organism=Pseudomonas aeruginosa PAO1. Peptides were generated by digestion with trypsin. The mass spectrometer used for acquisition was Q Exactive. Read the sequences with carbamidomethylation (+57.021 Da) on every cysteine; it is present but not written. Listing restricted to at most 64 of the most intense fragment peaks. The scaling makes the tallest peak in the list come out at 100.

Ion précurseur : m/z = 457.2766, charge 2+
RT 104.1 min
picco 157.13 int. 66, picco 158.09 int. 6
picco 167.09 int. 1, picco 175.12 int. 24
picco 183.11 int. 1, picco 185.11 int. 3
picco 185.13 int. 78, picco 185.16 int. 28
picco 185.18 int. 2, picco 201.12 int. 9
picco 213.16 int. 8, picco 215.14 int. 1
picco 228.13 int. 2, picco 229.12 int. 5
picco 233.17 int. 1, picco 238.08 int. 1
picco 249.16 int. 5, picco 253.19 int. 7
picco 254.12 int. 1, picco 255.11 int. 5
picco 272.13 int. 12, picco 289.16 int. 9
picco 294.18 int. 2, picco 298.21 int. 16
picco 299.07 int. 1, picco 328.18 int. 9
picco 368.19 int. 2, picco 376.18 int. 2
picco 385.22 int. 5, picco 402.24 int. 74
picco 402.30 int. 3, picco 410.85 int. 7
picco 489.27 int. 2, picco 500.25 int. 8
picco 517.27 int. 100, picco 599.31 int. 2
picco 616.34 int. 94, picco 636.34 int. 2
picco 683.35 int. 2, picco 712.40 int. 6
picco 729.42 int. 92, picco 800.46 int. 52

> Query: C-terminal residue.
Arginine, written R.

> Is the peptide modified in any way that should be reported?
Modifications to report: none.

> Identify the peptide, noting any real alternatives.
#1 LALVDLNR [high]

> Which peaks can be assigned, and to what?
- 175.12: y1
- 289.16: y2
- 402.24: y3
- 517.27: y4
- 616.34: y5
- 729.42: y6
- 800.46: y7
- 185.13: b2
- 298.21: b3
- 158.09: y1-NH3
- 272.13: y2-NH3
- 385.22: y3-NH3
- 500.25: y4-NH3
- 599.31: y5-NH3
- 712.40: y6-NH3
- 157.13: a2
- 185.16: int LV-CO
- 201.12: int DL-CO
- 213.16: int LV
- 228.13: int LN
- 229.12: int DL
- 328.18: int LVD

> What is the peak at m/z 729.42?
m/z 729.42 is y6: the last 6 residues (LVDLNR), charge 1+.

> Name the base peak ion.
Identity of m/z 517.27: y4 - the last 4 residues (DLNR), charge 1+.